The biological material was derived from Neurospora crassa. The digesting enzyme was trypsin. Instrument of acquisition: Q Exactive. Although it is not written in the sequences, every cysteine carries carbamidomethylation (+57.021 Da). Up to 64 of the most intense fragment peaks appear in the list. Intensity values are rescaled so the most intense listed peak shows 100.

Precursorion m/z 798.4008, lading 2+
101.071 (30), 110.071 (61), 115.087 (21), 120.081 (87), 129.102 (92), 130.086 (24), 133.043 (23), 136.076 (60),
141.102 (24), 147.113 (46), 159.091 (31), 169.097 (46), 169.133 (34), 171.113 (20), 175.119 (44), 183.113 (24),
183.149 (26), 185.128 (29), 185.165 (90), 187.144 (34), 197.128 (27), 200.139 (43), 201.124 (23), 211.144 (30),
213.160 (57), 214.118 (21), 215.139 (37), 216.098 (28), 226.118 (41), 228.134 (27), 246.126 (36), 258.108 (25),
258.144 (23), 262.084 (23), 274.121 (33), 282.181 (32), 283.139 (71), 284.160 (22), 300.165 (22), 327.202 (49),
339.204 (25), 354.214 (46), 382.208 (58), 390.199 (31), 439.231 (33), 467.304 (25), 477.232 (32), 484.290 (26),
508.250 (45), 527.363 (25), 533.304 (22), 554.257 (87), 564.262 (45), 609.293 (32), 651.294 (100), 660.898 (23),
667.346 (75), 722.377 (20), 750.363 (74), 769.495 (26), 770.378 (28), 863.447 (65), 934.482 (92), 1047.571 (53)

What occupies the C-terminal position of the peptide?
Lysine, written K.

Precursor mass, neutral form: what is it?
(m/z − 1.00728) × 2 = 1594.787 Da.

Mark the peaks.
147.113 (y(1) +K), 390.199 (y(3) +NE), 477.232 (y(4) +S), 564.262 (y(5) +S), 651.294 (y(6) +S), 750.363 (y(7) +V), 863.447 (y(8) +L), 934.482 (y(9) +A), 1047.571 (y(10) +L), 129.102 (y(1)-H2O), 130.086 (y(1)-NH3), 258.144 (y(2)-H2O), 258.108 (b(3)-H2O), 133.043 (Imm-C(cam))

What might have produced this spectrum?
SSTCLLALVSSSNEK
ID confidence: near certain
Other contenders: nothing close